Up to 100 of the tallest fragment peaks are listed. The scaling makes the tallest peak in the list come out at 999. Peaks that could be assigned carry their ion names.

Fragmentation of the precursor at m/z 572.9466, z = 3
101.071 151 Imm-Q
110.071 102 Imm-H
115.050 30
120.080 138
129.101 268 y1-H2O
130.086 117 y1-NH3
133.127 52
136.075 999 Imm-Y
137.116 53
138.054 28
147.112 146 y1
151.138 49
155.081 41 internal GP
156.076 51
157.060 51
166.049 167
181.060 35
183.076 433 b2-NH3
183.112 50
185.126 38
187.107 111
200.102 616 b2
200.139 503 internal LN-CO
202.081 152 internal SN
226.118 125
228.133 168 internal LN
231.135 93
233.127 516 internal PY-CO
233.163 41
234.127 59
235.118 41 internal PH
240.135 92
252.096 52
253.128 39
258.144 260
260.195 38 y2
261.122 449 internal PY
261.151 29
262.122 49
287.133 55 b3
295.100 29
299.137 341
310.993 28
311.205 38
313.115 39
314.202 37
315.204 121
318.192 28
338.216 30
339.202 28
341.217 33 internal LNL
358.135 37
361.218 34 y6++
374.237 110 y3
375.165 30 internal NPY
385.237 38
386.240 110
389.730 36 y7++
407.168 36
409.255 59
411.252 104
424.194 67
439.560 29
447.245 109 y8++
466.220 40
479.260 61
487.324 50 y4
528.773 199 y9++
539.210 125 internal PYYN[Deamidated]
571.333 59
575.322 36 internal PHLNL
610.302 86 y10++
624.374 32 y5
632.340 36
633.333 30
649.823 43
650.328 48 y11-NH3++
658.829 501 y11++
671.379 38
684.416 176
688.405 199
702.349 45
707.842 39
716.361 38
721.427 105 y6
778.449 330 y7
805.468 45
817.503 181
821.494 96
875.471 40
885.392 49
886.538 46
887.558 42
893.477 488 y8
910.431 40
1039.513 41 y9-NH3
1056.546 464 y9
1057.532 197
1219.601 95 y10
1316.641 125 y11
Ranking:
* AQSNPYYN[Deamidated]GPHLNLK (confident, 99%)
PTMs: deamidation on N8
Formula: C77H113N21O24
Calculated mass: 1715.8267 Da
Precursor error: -5.1 ppm
Explained intensity: 64%
Protein match: LIM domain only protein 7 (LMO7, Q8WWI1)
Taxon: Homo sapiens
Neutral mass: 1715.818 Da
Order not shown by the fragments: A1-Q2

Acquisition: The sample was sourced from Homo sapiens. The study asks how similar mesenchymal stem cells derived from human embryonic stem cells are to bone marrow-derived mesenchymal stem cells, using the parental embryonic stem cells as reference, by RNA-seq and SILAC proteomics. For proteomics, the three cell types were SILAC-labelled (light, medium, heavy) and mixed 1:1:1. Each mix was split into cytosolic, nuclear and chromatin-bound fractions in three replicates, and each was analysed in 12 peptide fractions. Recorded for this sample: material: cultured cells; method: SILAC triplex (light, medium, heavy), Q Exactive HCD DDA; mixed cell types: embryonic stem cells, embryonic stem cell-derived MSC, bone marrow-derived MSC; extract: nuclear protein fraction; fraction: 11. enzyme=trypsin. Frag. method: HCD.